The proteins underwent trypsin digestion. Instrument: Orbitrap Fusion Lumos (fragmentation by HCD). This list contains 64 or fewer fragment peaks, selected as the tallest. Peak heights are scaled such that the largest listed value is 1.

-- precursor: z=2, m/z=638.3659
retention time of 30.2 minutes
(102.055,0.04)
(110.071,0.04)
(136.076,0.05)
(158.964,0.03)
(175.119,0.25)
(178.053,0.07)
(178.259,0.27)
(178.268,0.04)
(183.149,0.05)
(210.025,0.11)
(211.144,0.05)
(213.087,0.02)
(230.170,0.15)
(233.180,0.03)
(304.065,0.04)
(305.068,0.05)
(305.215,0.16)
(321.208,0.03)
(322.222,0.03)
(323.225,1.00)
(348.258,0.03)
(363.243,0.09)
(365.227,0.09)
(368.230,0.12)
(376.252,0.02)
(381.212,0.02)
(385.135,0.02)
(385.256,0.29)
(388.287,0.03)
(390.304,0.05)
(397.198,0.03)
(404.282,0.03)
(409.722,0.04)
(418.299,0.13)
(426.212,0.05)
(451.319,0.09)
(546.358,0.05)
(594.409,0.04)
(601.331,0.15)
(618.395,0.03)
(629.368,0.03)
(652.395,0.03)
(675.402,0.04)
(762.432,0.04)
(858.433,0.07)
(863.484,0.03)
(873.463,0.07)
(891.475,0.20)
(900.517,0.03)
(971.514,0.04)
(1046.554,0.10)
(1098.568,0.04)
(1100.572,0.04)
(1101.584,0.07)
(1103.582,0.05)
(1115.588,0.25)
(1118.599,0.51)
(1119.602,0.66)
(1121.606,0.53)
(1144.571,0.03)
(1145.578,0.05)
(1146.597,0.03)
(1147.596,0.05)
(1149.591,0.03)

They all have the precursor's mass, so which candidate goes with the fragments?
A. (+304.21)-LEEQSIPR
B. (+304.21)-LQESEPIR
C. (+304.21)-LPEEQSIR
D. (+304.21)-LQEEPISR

(+304.21)-LQESEPIR, choice B. Match counts for b and y ions: 5 for A, 9 for B, 3 for C and 6 for D.

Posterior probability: 99%
Explained peaks: y3 (385.256), y1 (175.119), b5 (891.475), whole tag (305.215), y5 (601.331), b1 (418.299), y3-NH3 (368.230), y7 (858.433), b5-H2O (873.463), b2 (546.358), a1 (390.304), b4 (762.432), b3 (675.402), imm E (102.055), a5 (863.484)